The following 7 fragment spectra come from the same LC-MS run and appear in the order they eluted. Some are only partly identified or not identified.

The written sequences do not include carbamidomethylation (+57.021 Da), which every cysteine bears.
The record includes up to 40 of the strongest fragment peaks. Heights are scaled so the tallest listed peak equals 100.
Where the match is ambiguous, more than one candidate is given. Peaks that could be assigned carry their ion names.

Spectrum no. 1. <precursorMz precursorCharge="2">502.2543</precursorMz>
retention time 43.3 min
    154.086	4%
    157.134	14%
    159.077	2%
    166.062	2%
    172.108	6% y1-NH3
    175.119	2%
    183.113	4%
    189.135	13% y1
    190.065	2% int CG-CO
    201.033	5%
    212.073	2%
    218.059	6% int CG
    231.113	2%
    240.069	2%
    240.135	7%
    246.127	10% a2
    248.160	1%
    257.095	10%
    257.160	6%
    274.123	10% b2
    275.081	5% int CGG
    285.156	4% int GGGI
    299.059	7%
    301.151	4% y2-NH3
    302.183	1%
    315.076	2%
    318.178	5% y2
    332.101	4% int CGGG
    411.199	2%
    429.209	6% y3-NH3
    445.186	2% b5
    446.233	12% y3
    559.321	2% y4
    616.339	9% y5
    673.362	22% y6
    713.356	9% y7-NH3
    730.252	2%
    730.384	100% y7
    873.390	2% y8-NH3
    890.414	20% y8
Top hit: LCGGGIQER[Methyl] (55%); LCGGGIQE[Methyl]R (35%)

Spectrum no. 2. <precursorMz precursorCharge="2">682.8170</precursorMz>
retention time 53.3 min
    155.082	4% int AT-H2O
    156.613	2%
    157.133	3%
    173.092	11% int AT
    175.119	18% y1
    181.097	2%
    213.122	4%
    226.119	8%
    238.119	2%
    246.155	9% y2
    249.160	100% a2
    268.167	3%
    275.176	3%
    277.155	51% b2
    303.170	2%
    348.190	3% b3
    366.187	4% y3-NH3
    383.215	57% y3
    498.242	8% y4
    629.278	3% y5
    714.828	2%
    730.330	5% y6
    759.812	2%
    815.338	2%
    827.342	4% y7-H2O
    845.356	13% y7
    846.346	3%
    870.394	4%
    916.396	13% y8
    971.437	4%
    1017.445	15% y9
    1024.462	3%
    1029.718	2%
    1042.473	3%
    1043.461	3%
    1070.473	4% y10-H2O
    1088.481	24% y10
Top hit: YLATAS[Formyl]TMDHAR (90%)
Precursor mass error: +0.3 ppm
Explained intensity: 86%
Taxon: Mus musculus

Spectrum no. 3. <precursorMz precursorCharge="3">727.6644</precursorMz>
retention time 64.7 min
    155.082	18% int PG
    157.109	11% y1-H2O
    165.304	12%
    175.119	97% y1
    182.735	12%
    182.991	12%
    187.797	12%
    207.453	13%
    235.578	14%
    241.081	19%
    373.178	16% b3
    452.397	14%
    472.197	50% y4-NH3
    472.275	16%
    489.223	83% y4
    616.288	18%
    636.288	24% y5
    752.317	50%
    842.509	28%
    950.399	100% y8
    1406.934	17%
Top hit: RSEQLREESDGEQFPGCR via the M+1 peak (75%); RSEQ[Deamidated]LREESDGEQFPGCR (15%)

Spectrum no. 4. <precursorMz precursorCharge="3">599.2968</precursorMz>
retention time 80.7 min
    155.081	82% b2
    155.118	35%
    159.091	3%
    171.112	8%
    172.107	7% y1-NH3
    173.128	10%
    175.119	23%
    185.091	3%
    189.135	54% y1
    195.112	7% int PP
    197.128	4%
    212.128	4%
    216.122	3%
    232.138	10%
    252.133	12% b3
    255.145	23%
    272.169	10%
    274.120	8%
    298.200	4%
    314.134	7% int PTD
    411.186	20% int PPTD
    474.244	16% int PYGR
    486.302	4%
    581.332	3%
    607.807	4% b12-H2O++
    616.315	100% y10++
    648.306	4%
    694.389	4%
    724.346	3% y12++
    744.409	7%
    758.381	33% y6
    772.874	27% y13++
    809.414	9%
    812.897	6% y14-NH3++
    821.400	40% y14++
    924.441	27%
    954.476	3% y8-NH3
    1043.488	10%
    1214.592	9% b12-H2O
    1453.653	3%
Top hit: GPPPTDPYGRPPPYDR[Methyl] (25%); GPPPTDPYGRPPPYD[Methyl]R (5%); GPPPTDPYGR[Methyl]PPPYDR (5%)

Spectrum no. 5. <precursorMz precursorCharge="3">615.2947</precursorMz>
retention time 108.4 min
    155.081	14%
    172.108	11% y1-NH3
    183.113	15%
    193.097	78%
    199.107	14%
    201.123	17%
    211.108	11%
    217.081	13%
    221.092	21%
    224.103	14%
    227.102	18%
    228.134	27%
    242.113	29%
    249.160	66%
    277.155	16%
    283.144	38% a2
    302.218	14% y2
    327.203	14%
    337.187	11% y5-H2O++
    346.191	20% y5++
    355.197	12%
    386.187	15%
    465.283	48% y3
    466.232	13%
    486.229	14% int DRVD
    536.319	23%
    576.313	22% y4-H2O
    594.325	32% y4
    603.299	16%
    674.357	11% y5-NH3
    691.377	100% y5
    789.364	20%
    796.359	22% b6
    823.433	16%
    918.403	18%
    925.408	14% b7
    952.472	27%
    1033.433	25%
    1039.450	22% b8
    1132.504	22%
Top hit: YFDRVDENNPEYLR[Methyl] (90%)
Precursor mass error: +4.7 ppm
Explained intensity: 40%
Taxon: Mus musculus

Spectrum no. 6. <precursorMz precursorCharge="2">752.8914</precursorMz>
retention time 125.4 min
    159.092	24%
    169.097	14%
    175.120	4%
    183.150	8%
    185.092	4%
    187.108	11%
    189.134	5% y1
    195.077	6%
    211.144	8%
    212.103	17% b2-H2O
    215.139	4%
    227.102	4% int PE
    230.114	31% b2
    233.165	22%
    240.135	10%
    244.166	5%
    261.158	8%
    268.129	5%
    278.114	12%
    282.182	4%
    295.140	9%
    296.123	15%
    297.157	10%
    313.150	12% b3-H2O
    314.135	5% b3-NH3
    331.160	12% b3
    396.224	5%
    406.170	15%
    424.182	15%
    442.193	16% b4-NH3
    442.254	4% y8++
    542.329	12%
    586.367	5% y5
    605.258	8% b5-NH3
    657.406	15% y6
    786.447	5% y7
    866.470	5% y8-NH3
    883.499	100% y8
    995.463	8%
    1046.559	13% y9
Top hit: QTTQYPEANALVR[Methyl] (85%)
Precursor mass error: +0.1 ppm
Explained intensity: 52%

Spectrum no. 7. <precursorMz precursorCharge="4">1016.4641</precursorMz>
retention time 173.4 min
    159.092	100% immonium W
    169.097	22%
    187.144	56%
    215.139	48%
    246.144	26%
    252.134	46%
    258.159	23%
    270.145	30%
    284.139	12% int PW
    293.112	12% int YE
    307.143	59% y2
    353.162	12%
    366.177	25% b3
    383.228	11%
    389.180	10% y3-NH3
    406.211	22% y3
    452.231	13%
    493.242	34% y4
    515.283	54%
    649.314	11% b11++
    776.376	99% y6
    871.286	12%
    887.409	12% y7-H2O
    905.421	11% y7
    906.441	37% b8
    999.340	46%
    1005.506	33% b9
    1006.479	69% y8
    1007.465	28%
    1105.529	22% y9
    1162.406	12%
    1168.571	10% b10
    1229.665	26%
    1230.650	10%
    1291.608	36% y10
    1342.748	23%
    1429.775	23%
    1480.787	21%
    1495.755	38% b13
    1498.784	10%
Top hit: LDHVNQAQVYEVVPCHSDCN[Deamidated]QYIWVTEPWSVCK via the M+1 peak (55%); LDHVNQAQVYEVVPCHSDCNQYIWVTEPWSVCK via the M+2 peak (20%); LDHVNQAQVYEVVPCHSDCNQ[Deamidated]YIWVTEPWSVCK via the M+1 peak (15%)
Taxon: Mus musculus

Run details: Biological source: Mus musculus. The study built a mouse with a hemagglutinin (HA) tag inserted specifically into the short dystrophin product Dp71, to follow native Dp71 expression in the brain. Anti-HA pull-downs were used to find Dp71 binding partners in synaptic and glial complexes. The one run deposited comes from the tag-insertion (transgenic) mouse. Peptides were generated by digestion with trypsin. The mass spectrometer used was Q Exactive, with HCD as the fragmentation method.